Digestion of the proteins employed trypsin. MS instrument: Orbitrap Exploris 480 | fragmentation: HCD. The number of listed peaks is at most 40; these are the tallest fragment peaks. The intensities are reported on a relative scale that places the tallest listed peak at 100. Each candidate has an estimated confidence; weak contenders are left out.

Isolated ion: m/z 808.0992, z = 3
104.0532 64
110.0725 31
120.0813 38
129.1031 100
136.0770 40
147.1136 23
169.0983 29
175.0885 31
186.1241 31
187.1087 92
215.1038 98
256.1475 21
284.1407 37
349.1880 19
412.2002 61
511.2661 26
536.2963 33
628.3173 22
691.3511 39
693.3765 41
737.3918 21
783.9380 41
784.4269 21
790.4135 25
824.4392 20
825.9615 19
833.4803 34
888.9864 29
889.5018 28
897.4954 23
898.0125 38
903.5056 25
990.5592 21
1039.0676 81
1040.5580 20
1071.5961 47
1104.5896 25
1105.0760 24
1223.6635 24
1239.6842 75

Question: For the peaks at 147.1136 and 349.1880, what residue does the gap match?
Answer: The separation is 202.0744, consistent with tryptophan (W) with oxidation at residue mass 202.0742.

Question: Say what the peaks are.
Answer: 147.11 -> y1, 349.19 -> y2, 691.35 -> y6, 790.41 -> y7, 903.51 -> y8, 1071.60 -> y10, 536.30 -> y10^2+, 1239.68 -> y12, 783.94 -> y16^2+, 833.48 -> y17^2+, 897.50 -> y18^2+, 990.56 -> y19^2+, 1039.07 -> y20^2+, 1104.59 -> y21^2+, 215.10 -> b2, 129.10 -> y1-H2O, 888.99 -> y18-NH3^2+, 187.11 -> a2, 169.10 -> internal PA, 186.12 -> internal GK, 256.15 -> internal PW-CO, 284.14 -> internal PW, 412.20 -> internal PWQ, 511.27 -> internal PWQV, 104.05 -> imm. M

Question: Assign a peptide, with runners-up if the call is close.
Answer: DVMPWQVAAGKPAPALVGGDLW[Oxidation]K
Confidence: probable
Alternatives: none found

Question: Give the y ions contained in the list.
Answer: y1, y2, y6, y7, y8, y10, y12, y16, y17, y18, y19, y20 and y21.

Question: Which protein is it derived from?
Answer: Molybdopterin oxidoreductase (C3Y92_08225, A0A4P6HJE4, Solidesulfovibrio carbinolicus), residues 529 to 551.